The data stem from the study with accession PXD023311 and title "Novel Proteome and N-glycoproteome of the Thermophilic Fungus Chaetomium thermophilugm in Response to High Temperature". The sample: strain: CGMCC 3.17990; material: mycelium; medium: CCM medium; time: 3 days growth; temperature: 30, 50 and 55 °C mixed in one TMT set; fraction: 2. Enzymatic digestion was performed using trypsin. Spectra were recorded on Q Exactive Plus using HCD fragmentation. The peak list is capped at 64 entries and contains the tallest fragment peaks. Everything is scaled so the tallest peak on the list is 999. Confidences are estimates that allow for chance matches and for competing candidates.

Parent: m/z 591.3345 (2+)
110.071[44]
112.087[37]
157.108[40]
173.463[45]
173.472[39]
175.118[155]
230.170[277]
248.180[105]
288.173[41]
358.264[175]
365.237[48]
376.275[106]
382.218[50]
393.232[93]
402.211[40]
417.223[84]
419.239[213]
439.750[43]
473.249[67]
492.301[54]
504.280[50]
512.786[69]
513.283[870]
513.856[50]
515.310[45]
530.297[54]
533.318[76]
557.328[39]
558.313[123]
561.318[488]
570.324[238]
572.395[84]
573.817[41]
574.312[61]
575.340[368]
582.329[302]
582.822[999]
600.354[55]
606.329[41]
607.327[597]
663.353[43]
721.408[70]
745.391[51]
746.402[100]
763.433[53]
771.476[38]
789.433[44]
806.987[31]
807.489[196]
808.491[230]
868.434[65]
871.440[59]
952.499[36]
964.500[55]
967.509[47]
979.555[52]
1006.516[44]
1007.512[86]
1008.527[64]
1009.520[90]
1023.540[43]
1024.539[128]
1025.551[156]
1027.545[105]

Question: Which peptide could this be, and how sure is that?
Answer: {"[TMT6plex]-YVDRPFR": 0.90}

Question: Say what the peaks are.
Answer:
112.09: immonium R-NH3
157.11: y1-H2O
175.12: y1
230.17: cleaved tag
288.17: y4++
365.24: a1
382.22: b4++
393.23: b1
402.21: y3-NH3
419.24: y3
492.30: b2
504.28: b6++
557.33: y4-H2O
558.31: y4-NH3
575.34: y4
582.33: precursor-H2O++
582.82: precursor-NH3++
607.33: b3
746.40: b4-NH3
763.43: b4
789.43: y6